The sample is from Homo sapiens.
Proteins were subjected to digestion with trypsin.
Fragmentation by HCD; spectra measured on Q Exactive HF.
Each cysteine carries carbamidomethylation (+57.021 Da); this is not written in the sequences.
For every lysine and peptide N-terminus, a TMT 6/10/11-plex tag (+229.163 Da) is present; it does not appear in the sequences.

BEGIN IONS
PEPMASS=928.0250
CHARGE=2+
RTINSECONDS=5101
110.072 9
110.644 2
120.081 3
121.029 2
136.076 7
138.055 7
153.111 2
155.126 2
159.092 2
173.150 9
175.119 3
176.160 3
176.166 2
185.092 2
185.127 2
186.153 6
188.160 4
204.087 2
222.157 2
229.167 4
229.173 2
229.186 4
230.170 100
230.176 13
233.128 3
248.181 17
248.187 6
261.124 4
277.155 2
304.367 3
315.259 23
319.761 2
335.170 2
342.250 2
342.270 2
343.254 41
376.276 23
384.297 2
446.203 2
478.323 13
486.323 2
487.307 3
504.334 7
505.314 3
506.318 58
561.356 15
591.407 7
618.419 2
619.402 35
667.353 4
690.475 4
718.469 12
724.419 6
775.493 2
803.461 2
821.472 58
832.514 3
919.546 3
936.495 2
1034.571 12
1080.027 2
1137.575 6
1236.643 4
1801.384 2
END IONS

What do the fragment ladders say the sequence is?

Given a precursor m/z of 928.0250 and a charge of 2+, the neutral mass equals 1854.035 Da.

The y ions, taken from the C-terminus, build up from water plus a proton (19.018):
y1 376.276: +357.258 = K(+229.16)
y2 504.334: +128.058 = Q
y3 561.356: +57.022 = G
y4 724.419: +163.063 = Y
y5 821.472: +97.053 = P
y6 936.495: +115.023 = D
y? 1137.575: +201.080 = a gap that could be N + S
y? 1236.643: +99.068 = V
From the end of the y ladder to the whole peptide (MH+): 618.40 = a stretch of undetermined residues

We read the b series from the N-terminus, starting from a proton (1.007):
b1 343.254: +342.247 = L/I with the terminal +229.16
b2 506.318: +163.064 = Y
b3 619.402: +113.084 = L/I
b4 718.469: +99.067 = V
b5 775.493: +57.024 = G
b6 832.514: +57.021 = G
b7 919.546: +87.032 = S
b8 1034.571: +115.025 = D

The match is LYIVGGSDPYGQK (calculated mass 1854.029 Da). Telling L from I takes more than these masses.

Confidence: 99%
Labelled peaks: 136.076 -> imm Y, 230.170 -> cleaved tag, 233.128 -> internal PY-CO, 261.124 -> internal PY, 277.155 -> internal YI, 315.259 -> a1, 343.254 -> b1, 376.276 -> y1, 446.203 -> internal PYGQ, 478.323 -> a2, 486.323 -> y2-H2O, 487.307 -> y2-NH3, 504.334 -> y2, 506.318 -> b2, 561.356 -> y3, 591.407 -> a3, 619.402 -> b3, 690.475 -> a4, 718.469 -> b4, 724.419 -> y4, 775.493 -> b5, 821.472 -> y5, 832.514 -> b6, 919.546 -> b7, 936.495 -> y6, 1034.571 -> b8, 1137.575 -> y9, 1236.643 -> y10